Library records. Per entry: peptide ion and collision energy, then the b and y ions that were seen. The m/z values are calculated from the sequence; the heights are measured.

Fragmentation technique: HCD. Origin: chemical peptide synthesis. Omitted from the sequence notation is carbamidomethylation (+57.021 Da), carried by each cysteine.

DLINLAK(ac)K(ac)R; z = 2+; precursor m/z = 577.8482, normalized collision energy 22
175.119 13 y1
229.118 45 b2
342.202 28 b3
345.224 19 y2
407.251 16 y6(2+)
456.245 24 b4
463.793 55 y7(2+)
515.330 36 y3
520.335 2 y8(2+)
569.329 56 b5
586.367 85 y4
640.366 12 b6
699.451 29 y5
810.472 6 b7
813.494 100 y6
926.578 15 y7
980.578 8 b8

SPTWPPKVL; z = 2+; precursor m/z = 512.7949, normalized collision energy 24
132.102 14 y1
185.092 8 b2
231.170 8 y2
277.189 1 y5(2+)
286.140 10 b3
370.229 1 y6(2+)
397.713 3 b7(2+)
420.753 3 y7(2+)
447.248 12 b8(2+)
456.318 5 y4
469.279 9 y8(2+)
472.219 18 b4
553.371 100 y5
569.272 2 b5
739.450 13 y6
794.420 7 b7
840.498 11 y7
893.488 9 b8

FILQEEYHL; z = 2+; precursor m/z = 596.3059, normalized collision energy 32
261.160 64 b2
269.161 69 y2
374.244 5 b3
409.688 3 y6(2+)
432.224 27 y3
466.230 5 y7(2+)
561.267 16 y4
690.309 41 y5
818.368 33 y6
931.452 100 y7
1044.536 6 y8

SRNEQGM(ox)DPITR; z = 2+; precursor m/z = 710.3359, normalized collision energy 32
175.119 9 y1
486.303 100 y4
487.226 3 b4
934.368 47 b8

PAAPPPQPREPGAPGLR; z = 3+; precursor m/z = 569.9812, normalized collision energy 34
169.097 38 b2
175.119 6 y1
240.134 17 b3
337.187 3 b4
442.277 2 y4
525.296 5 y10(2+)
569.804 4 b11(2+)
589.325 1 y11(2+)
637.852 27 y12(2+)
667.389 7 y7
686.378 50 y13(2+)
734.905 100 y14(2+)
770.423 48 y15(2+)
805.942 39 y16(2+)

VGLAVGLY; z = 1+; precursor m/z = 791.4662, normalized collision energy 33
157.097 3 b2
182.081 14 y1
270.181 63 b3
295.165 18 y2
341.218 100 b4
352.187 8 y3
440.287 18 b5
451.255 10 y4
497.308 22 b6
610.392 11 b7

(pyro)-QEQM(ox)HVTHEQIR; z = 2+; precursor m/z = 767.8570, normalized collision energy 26
175.119 18 y1
241.082 1 b2
288.203 5 y2
369.140 15 b3
416.262 16 y3
510.273 24 y8(2+)
516.176 7 b4
545.304 19 y4
583.790 13 y9(2+)
624.259 3 b10(2+)
647.820 9 y10(2+)
653.235 29 b5
680.801 2 b11(2+)
682.363 32 y5
752.303 37 b6
783.411 100 y6
853.351 12 b7
882.479 34 y7
990.410 6 b8
1019.538 16 y8
1119.452 7 b9
1166.573 1 y9
1247.511 4 b10
1360.595 6 b11

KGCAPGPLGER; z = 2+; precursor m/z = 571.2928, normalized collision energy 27
175.119 13 y1
186.124 6 b2
346.154 8 b3
361.183 4 y3
363.201 4 y7(2+)
417.191 38 b4
478.735 1 y9(2+)
514.244 3 b5
628.341 9 y6
725.394 100 y7
781.403 4 b8
796.431 21 y8
838.424 1 b9
956.462 14 y9
967.467 10 b10
1013.483 54 y10